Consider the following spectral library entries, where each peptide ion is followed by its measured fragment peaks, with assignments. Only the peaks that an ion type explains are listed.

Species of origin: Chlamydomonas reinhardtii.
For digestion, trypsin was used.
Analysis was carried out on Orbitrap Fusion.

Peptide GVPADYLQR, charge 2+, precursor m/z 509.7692
BEGIN PEAKS
862.4423 32 (y7)
765.3896 49 (y6)
694.3521 38 (y5)
579.3253 32 (y4)
431.7239 100 (y7^2)
416.2606 10 (y3)
284.1234 12 (int(PAD))
175.1187 12 (y1)
129.1020 16 (a2)
END PEAKS
Est. probability: 99%